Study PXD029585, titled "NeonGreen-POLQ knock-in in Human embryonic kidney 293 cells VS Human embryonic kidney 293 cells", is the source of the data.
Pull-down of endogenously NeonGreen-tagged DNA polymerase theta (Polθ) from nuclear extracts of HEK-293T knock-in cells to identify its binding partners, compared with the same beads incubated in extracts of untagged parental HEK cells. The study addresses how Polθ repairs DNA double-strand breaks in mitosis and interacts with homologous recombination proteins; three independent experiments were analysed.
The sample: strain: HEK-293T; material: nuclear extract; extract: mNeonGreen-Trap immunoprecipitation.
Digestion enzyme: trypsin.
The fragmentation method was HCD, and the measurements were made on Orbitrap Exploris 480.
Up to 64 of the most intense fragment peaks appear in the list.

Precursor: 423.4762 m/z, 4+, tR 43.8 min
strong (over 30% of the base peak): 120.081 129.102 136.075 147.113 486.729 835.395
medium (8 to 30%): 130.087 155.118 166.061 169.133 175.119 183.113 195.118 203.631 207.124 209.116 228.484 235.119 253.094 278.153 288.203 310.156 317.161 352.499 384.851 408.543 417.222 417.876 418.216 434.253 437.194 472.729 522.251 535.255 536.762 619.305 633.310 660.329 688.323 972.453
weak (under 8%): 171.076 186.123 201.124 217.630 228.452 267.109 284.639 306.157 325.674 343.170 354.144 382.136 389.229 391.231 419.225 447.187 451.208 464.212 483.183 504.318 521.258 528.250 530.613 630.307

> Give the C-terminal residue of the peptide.
It is lysine (K).

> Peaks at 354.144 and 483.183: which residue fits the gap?
A gap of 129.039 fits glutamate (E), residue mass 129.043.

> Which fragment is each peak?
[(147.113, "y1"), (278.153, "y2"), (391.231, "y3"), (504.318, "y4"), (530.613, "y13+++"), (354.144, "b3"), (483.183, "b4"), (472.729, "b8++"), (129.102, "y1-H2O"), (130.087, "y1-NH3"), (464.212, "b8-NH3++"), (419.225, "prec-NH3++++"), (136.075, "imm(Y)")]

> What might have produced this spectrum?
  TDHELGKYKDLLMK, firm, 99%

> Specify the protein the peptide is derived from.
Rac GTPase-activating protein 1 (RACGAP1, Q9H0H5), residues 47 to 60.

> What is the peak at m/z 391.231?
What appears at m/z 391.231 is y3, namely the last 3 residues (LMK), charge 1+.

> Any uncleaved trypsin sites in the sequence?
Cleavage was missed after K7 and K9, for a total of 2.